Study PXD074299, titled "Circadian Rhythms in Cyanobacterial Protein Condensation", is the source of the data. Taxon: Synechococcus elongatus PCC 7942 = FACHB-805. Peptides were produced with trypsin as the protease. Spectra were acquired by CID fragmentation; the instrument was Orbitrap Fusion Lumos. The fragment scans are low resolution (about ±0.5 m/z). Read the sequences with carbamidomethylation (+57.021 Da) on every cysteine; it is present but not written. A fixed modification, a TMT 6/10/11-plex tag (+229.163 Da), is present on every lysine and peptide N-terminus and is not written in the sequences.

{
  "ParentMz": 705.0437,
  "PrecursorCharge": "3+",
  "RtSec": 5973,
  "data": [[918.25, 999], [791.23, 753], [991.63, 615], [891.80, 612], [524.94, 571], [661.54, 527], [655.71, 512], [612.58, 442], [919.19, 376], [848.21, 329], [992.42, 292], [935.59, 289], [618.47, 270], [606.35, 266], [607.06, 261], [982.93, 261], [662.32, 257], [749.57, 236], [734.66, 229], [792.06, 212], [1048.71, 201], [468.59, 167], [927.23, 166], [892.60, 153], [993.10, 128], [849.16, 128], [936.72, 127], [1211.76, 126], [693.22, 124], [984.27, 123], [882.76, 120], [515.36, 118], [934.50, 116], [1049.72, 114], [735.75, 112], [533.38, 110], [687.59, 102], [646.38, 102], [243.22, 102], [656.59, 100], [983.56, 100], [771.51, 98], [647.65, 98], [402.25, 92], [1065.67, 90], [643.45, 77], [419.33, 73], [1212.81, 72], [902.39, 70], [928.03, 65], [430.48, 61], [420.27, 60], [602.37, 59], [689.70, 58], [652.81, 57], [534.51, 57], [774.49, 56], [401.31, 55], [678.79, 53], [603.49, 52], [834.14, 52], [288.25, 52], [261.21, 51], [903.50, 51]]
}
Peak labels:
  243.22 y2-H2O
  261.21 y2
  401.31 y4-H2O
  402.25 a2 or y4-NH3
  419.33 y4
  430.48 b2
  515.36 y5-H2O
  533.38 y5
  602.37 b4
  606.35 b8++
  646.38 y6
  661.54 b9-H2O++
  734.66 b10++
  749.57 b5
  774.49 y7
  791.23 b11++
  848.21 b12++
  882.76 b13-H2O++
  891.80 b13++
  902.39 y8
  903.50 y8 13C
  918.25 b14-H2O++
  927.23 b14++
  935.59 b6
  936.72 b6 13C
  991.63 b15++
  1048.71 b7
  1049.72 b7 13C
  1065.67 y9
  1211.76 b8
  1212.81 b8 13C
Peptide call: TVTAFWLYQQLNSAEL (probable)
Modified residues: only the fixed ones
Elemental formula: C96[13C]4H150N21[15N]O28
Theoretical neutral mass: 2112.1094 Da
Cleavages seen: 13 of 15
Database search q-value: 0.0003
Taxon: Synechococcus elongatus